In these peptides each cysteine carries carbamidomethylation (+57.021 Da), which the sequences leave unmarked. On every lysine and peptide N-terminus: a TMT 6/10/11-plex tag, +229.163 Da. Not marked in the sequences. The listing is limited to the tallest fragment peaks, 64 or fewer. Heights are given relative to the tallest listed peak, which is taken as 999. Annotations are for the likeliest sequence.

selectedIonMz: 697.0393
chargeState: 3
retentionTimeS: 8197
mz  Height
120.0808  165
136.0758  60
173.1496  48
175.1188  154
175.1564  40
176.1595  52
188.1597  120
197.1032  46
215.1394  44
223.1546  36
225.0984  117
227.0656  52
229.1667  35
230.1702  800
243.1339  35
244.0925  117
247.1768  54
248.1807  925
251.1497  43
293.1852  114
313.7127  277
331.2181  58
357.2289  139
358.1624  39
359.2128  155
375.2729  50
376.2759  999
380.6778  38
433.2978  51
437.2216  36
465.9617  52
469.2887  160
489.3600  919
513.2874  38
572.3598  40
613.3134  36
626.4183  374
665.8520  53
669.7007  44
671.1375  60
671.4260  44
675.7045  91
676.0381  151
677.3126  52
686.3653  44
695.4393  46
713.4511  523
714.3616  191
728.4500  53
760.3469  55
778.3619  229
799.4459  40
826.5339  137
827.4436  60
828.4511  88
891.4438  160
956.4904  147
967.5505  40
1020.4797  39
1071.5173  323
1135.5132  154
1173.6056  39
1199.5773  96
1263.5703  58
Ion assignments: y1 +K at 376.2759 | y2 +L at 489.3600 | y3 +H at 626.4183 | y3++ at 313.7127 | y4 +S at 713.4511 | y4++ at 357.2289 | y5 +L at 826.5339 | b1 +E at 359.2128 | b4 +M(+15.99)NG at 677.3126 | b5 +T at 778.3619 | b6 +L at 891.4438 | b7 +E at 1020.4797 | b8 +D at 1135.5132 | b9 +Q at 1263.5703 | y4-H2O at 695.4393 | y6-NH3++ at 469.2887 | b4-CH4SO at 613.3134 | b5-CH4SO at 714.3616 | b5-H2O at 760.3469 | b6-CH4SO at 827.4436 | b7-CH4SO at 956.4904 | b8-CH4SO at 1071.5173 | b9-CH4SO at 1199.5773 | a1 at 331.2181 | precursor-CH4SO+++ at 675.7045 | SH-CO internal at 197.1032 | TL internal at 215.1394 | HL-CO internal at 223.1546 | SH internal at 225.0984 | LE internal at 243.1339 | DQ internal at 244.0925 | HL internal at 251.1497 | LED internal at 358.1624 | whole tag at 230.1702 | precursor-CH4SO+++ isotope at 676.0381
Candidates:
#1 EM(+15.99)NGTLEDQLSHLK | confident
Mods: oxidation on M2
Chemical formula: C83[13C]8H151N21[15N]2O30S
Calculated mass: 2088.0927 Da
Bonds covered: 11 of 13
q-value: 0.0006
Source protein: Alpha-actinin-4 (ACTN4, O43707)
Residues: 678-691
Protein's organism: Homo sapiens
Termini: one end was not made by the enzyme

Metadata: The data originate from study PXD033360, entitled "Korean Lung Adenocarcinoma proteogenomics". The sample analysed here came from Homo sapiens. Sample conditions: material: lung tissue; clinical group: never-smoker lung adenocarcinoma without EGFR or ALK alteration; extract: tryptic peptides, high-pH reversed-phase fraction, global proteome; fraction: 4. Enzymatic digestion was performed using trypsin. MS2 spectra: HCD, acquired on Q Exactive.